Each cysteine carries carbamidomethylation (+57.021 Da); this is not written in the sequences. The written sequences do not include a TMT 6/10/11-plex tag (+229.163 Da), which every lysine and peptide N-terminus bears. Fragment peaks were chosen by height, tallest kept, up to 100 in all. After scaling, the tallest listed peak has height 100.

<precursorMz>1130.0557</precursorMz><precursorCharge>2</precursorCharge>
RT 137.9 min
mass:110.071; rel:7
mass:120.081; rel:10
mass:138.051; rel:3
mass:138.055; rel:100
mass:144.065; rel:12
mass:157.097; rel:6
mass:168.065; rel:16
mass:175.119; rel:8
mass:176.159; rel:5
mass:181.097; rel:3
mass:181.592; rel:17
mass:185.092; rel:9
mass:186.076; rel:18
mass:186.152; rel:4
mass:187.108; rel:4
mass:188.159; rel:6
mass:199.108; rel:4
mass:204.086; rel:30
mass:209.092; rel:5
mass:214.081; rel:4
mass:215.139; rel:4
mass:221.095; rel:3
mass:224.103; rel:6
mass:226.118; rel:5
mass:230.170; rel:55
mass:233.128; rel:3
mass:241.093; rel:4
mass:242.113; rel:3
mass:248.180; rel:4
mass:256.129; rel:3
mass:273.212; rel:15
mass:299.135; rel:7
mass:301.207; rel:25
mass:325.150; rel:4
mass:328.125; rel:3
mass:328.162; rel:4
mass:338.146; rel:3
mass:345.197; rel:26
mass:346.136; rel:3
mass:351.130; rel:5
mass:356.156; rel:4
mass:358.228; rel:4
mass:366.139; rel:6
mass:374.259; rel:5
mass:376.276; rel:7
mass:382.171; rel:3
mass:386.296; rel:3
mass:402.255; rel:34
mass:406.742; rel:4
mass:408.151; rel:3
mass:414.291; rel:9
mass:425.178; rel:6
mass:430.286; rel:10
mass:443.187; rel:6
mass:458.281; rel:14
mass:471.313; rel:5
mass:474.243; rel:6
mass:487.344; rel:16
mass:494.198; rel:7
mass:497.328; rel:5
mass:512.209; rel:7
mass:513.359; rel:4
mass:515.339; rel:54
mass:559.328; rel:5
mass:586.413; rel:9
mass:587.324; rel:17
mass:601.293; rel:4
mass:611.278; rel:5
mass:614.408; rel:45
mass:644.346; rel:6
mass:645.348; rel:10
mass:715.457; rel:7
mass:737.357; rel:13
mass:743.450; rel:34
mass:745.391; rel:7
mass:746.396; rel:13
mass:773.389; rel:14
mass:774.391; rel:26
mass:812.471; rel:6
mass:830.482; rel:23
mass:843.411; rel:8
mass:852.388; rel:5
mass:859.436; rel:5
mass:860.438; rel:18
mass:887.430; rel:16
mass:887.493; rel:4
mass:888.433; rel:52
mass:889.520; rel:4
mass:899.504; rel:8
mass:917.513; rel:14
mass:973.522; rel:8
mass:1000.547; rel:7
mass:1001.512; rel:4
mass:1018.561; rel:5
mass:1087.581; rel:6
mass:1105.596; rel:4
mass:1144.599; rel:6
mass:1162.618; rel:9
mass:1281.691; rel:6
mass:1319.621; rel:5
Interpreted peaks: 230.170 -> intact tag | 515.339 -> b3 | 614.408 -> b4 | 402.255 -> b2 | 743.450 -> b5 | 301.207 -> b1 | 830.482 -> b6 | 487.344 -> a3 | 273.212 -> a1 | 917.513 -> b7 | 120.081 -> imm F | 586.413 -> a4 | 1162.618 -> b10 | 899.504 -> b7-H2O | 1000.547 -> b8-H2O | 715.457 -> a5 | 299.135 -> int PSGG | 1144.599 -> b10-H2O | 812.471 -> b6-H2O | 224.103 -> int PSG-H2O | 1087.581 -> b9-H2O | 443.187 -> int PSGGGS | 374.259 -> a2 | 1018.561 -> b8 | 497.328 -> b3-H2O | 1105.596 -> b9 | 356.156 -> int PSGGG | 889.520 -> a7 | 221.095 -> y2 | 242.113 -> int PSG
Call: ATLVESSTSGFTPSGGGSSVAM
Estimated probability: 99%
Next best: none close
PTMs: only the fixed ones; Molecular formula: C92[13C]4H156N23[15N]O36S; Monoisotopic mass: 2258.0939 Da; Precursor neutral mass: 2258.097 Da; Termini: one end was not made by the enzyme

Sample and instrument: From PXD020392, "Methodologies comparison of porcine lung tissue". The sample comes from Sus scrofa domesticus. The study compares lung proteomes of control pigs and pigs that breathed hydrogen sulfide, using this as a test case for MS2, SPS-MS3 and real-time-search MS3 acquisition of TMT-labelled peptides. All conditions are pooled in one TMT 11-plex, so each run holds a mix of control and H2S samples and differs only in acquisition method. Sample conditions: material: lung tissue; tmt mix: control and hydrogen sulfide inhalation lung samples; fraction: fraction 4. Digested with trypsin. Measured on Orbitrap Fusion Lumos (HCD).